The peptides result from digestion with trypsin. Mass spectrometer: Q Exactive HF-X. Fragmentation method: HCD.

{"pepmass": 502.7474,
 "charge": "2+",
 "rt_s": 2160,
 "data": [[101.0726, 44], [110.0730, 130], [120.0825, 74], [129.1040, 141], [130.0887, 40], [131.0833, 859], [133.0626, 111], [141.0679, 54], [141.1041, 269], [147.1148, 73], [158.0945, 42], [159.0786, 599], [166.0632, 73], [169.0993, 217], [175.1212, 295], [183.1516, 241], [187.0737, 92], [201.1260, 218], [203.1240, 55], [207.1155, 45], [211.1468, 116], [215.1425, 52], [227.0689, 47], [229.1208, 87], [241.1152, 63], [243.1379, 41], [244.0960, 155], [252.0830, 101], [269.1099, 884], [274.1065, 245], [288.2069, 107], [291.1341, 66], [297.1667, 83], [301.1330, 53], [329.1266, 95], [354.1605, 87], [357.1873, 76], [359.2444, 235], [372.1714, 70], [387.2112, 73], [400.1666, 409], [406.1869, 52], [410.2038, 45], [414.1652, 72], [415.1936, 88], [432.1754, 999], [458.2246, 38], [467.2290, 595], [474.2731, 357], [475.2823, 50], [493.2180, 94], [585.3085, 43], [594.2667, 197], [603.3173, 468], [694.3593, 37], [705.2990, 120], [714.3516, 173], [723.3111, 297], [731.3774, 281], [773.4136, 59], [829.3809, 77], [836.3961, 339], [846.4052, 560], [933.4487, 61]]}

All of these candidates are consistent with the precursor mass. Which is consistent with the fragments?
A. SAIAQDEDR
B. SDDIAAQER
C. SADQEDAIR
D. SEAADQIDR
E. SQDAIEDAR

C, that is, SADQEDAIR. Number of matched b and y ions: 3 for A, 1 for B, 9 for C, 1 for D and 2 for E.

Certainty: probable, 90%
Fragment ions:
  131.0833 a_2
  159.0786 b_2
  846.4052 y_7
  603.3173 y_5
  474.2731 y_4
  175.1212 y_1
  731.3774 y_6
  274.1065 b_3
  359.2444 y_3
  714.3516 y_6-17
  288.2069 y_2
  415.1936 y_7-17^2+
  829.3809 y_7-17
  357.1873 y_6-18^2+
  141.0679 b_2-18
  101.0726 immonium Q
  585.3085 y_5-18
  158.0945 y_1-17